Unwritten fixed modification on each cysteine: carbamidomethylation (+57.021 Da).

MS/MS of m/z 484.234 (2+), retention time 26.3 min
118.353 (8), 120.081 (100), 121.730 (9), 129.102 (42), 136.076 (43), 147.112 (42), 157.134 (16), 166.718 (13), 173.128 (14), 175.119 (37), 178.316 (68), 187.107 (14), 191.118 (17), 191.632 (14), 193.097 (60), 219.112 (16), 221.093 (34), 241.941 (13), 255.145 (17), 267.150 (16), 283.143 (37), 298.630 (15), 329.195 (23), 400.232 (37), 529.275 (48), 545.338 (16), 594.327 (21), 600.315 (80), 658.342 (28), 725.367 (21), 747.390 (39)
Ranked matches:
1) GYFAEAPGR - very high
Modifications: none
Formula: C44H62N12O13
Theoretical neutral mass: 966.4559 Da
Measured neutral mass: 966.453 Da
Ion assignments:
120.081,immonium F
136.076,immonium Y
175.119,y1
191.118,int(FA-CO)
193.097,a2
219.112,int(FA)
221.093,b2
329.195,y3
400.232,y4
529.275,y5
600.315,y6

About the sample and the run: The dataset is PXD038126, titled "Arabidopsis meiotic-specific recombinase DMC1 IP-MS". The sample analysed here came from Arabidopsis thaliana. Conditions of this sample: treatment: anti-FLAG immunoprecipitation. The digestion used trypsin. Precursors were fragmented using HCD; instrument: Orbitrap Fusion Lumos.